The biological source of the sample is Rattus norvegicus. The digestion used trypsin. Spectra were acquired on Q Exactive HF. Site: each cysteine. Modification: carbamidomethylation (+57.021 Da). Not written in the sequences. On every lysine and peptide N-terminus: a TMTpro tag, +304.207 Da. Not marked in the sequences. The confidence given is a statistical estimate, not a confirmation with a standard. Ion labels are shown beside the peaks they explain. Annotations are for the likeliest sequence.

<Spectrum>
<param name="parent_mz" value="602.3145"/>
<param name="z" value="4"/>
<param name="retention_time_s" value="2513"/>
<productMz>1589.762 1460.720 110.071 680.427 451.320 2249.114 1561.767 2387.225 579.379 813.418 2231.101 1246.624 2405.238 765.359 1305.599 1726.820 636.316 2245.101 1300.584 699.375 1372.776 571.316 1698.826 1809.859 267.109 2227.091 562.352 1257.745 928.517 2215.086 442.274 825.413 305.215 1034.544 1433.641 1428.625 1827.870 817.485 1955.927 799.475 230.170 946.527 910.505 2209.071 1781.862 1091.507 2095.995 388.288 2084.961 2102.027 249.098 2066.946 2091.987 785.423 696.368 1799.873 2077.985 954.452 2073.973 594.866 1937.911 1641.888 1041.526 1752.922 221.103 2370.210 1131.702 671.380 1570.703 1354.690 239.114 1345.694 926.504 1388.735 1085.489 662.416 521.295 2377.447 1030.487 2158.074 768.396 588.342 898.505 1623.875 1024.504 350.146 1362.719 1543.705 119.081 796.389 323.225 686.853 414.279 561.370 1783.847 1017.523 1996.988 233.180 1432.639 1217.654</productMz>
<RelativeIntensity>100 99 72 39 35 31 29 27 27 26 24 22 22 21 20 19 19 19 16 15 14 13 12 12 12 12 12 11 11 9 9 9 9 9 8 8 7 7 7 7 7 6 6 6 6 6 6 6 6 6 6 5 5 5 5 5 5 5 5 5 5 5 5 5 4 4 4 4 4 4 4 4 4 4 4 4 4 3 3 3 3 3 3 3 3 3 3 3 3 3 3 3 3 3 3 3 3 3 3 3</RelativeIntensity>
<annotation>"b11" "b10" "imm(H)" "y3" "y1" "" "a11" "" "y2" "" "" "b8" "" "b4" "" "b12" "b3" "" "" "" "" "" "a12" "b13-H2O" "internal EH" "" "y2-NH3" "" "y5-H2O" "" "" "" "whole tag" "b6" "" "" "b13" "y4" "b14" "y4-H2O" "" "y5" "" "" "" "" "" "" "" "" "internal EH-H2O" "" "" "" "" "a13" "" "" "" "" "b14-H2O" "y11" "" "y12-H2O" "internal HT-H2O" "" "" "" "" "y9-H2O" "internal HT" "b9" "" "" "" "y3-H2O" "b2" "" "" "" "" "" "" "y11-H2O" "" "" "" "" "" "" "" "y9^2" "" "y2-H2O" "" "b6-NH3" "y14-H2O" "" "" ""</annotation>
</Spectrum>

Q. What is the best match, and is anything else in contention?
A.
* SEDELRPDVDEHTQK, probability 0.99

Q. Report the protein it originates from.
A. RALBP1 associated Eps domain containing 1 (Reps1, A0ABK0LDV5), residues 709 to 723.

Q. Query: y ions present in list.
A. y1, y2, y3, y4, y5, y9 and y11.

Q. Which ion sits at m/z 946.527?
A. Identity of m/z 946.527: y5 - the last 5 residues (EHTQK), charge 1+.